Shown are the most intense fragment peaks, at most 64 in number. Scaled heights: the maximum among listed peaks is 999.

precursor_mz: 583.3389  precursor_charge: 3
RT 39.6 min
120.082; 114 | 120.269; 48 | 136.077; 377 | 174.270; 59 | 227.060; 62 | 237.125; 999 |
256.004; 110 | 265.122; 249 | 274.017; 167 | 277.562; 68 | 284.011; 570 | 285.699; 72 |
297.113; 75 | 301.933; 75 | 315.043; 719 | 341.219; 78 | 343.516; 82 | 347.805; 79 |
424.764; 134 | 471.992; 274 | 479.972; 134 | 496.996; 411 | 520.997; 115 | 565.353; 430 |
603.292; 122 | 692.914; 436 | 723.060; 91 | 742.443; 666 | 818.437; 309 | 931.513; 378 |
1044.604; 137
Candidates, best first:
1. TYVGGILLLSKQHYR (0.90)
Mods: none; Molecular formula: C81H130N22O21; Precursor mass error: +9.6 ppm; Share of listed intensity explained: 49%; Bond coverage: 6 of 14; Protein: Beta-1,4-galactosyltransferase 7 (B4GALT7, Q9UBV7); Residues: 198-212; Observed mass: 1746.995 Da; Order taken from the database: T1-Y2, G4-L7, S10-K11, Q12-R15
Fragment ions: 237.125 a2, 742.443 y13²⁺, 692.914 y12²⁺, 931.513 y7, 136.077 Y immonium, 818.437 y6, 265.122 b2, 1044.604 y8, 603.292 y4, 341.219 int. GGIL

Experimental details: This sample is of Homo sapiens origin. Enzymatic digestion was performed using trypsin. Dissociation method: HCD.